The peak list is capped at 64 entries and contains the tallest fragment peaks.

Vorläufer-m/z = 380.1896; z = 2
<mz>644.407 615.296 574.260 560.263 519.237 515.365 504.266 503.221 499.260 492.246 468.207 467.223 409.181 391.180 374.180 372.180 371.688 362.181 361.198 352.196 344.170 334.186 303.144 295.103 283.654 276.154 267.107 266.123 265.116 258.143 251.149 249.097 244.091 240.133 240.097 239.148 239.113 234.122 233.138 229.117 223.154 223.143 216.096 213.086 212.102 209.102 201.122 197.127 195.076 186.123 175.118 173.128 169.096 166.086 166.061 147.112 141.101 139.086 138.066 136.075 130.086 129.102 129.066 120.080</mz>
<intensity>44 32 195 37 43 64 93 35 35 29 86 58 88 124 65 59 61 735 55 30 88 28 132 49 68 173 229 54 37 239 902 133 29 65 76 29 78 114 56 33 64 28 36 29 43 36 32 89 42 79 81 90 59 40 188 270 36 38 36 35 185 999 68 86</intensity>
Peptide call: GKAEAHF, 85%
Molecular formula: C34H50N10O10
Calculated mass: 758.3711 Da
Error: -8.5 ppm
Cleavages seen: 5 of 6
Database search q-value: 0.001
Order not shown by the fragments: G1-K2
Fragment matches:
mz,ion
574.260,y5
303.144,y2
120.080,immonium F
186.123,b2
240.133,b3-NH3
374.180,y3
169.096,b2-NH3
166.086,y1
503.221,y4
239.148,b3-H2O

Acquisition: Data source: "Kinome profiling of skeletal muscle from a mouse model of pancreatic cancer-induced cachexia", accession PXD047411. The sample was obtained from Mus musculus. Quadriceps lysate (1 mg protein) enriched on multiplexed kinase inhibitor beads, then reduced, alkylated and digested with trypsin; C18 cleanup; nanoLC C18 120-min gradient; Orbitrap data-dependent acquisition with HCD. Sample conditions: strain: C57BL/6J; material: quadriceps muscle; extract: multiplexed kinase inhibitor bead enrichment. The protease here was trypsin. The instrument was Q Exactive HF, and the fragmentation method was HCD.